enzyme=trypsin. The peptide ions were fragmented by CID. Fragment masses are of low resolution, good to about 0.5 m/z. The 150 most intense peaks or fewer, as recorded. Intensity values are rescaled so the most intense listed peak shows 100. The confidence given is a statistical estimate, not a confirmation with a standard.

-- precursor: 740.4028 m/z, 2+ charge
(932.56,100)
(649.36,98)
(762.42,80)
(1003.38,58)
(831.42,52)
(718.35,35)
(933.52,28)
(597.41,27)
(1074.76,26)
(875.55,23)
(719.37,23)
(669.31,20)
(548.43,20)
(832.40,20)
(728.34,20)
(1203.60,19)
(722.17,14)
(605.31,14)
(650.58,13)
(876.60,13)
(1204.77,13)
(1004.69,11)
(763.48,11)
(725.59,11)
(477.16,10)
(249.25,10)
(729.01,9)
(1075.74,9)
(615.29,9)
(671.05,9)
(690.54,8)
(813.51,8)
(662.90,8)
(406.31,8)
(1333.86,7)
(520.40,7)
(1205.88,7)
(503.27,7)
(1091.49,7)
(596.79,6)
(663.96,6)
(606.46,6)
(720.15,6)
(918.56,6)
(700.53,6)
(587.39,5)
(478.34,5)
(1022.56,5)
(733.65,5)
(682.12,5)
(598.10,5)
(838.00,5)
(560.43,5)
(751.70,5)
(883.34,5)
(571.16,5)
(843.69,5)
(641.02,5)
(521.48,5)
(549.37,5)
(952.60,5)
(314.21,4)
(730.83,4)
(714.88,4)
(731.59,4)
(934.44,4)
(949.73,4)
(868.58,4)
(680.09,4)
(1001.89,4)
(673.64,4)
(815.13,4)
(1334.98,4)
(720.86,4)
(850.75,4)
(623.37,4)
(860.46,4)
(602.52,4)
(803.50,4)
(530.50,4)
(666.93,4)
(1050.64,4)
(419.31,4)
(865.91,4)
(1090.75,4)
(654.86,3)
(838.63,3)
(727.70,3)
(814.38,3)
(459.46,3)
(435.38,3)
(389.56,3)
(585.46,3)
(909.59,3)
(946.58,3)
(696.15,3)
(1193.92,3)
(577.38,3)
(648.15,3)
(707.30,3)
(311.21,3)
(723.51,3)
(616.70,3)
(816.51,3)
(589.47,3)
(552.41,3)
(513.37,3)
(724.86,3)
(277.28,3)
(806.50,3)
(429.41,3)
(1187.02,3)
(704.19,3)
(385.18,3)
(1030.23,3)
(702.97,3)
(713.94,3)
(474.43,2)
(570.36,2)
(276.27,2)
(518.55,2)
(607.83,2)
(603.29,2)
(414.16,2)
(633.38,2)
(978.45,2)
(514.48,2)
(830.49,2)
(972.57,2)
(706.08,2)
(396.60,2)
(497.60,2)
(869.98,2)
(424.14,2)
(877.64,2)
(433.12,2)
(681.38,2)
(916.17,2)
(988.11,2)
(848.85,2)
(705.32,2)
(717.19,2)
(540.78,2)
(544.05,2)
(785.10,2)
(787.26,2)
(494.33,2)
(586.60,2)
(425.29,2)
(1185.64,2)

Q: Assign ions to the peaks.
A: 249.25 a2; 276.27 y2; 277.28 b2; 406.31 b3; 477.16 b4; 548.43 b5; 549.37 b5 isotope; 552.41 y4; 587.39 b6-H2O; 605.31 b6; 606.46 b6 isotope; 649.36 y5; 718.35 b7; 762.42 y6; 763.48 y6 isotope; 813.51 b8-H2O; 814.38 b8-H2O isotope; 831.42 b8; 832.40 b8 isotope; 875.55 y7; 876.60 y7 isotope; 932.56 y8; 933.52 y8 isotope; 1003.38 y9; 1074.76 y10; 1075.74 y10 isotope; 1091.49 b10; 1185.64 y11-H2O; 1203.60 y11

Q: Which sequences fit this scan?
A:
- YLEAAGLLPYLEK: 99%

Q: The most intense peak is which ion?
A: m/z 932.56 is due to y8, that is, the last 8 residues (GLLPYLEK), charge 1+.

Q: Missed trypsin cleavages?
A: Missed sites: 0.